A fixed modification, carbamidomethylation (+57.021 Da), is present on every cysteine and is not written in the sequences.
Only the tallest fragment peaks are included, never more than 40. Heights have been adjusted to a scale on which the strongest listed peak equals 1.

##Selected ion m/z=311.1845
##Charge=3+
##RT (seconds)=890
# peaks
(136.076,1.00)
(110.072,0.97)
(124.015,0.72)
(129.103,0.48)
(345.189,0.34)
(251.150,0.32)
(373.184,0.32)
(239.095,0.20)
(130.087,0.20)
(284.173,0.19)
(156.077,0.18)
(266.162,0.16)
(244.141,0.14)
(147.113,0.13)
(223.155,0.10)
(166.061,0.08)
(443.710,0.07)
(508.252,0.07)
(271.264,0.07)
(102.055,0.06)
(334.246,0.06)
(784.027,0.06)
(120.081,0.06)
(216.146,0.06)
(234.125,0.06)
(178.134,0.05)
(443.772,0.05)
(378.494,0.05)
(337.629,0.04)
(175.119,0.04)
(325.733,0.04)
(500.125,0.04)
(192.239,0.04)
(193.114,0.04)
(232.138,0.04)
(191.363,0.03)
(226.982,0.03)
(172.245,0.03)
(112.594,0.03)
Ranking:
#1 KKYDLHK 75%
Peak annotations: imm H 110.07 | b2++ 129.10 | y1-NH3 130.09 | imm Y 136.08 | y1 147.11 | int(LH-CO) 223.16 | int(LH) 251.15 | y2-H2O 266.16 | y2 284.17

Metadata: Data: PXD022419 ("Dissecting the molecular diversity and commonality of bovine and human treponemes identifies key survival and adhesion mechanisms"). Sample details: material: cell pellet. Proteins were proteolysed with trypsin. Instrument | Q Exactive.